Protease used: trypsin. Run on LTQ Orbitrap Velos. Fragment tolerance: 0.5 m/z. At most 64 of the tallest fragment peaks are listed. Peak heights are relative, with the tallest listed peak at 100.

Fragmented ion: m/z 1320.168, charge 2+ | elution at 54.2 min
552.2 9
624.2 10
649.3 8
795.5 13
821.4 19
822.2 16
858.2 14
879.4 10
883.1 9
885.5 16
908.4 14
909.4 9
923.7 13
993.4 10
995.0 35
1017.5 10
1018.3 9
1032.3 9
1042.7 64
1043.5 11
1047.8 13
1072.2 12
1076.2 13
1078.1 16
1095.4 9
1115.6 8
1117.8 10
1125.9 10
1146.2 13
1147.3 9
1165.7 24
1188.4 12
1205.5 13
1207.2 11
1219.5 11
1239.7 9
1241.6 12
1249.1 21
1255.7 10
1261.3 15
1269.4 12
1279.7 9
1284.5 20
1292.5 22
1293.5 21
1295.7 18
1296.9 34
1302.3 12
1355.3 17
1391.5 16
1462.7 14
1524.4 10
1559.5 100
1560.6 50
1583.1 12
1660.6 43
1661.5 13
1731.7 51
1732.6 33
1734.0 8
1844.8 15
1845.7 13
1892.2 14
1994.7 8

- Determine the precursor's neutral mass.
  Taking the proton mass 1.00728 off the m/z and then multiplying by 2 gives 2638.321 Da.

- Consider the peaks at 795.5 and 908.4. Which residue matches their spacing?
  Peak-to-peak difference 112.9; matches leucine or isoleucine (L/I), residue mass 113.1.

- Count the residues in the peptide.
  The peptide is 24 residues long.

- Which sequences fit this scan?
  IIEEAPAAIATPAVFEHMEQC[+71.0371]AVK - confident

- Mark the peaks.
  879.4 y7
1292.5 y10
1391.5 y11
1462.7 y12
1559.5 y13
1660.6 y14
1731.7 y15
1844.8 y16
1042.7 y19++
1078.1 y20++
1207.2 y22++
795.5 b8
908.4 b9
909.4 b9 13C
1293.5 y10 13C
1560.6 y13 13C
1661.5 y14 13C
1732.6 y15 13C
1845.7 y16 13C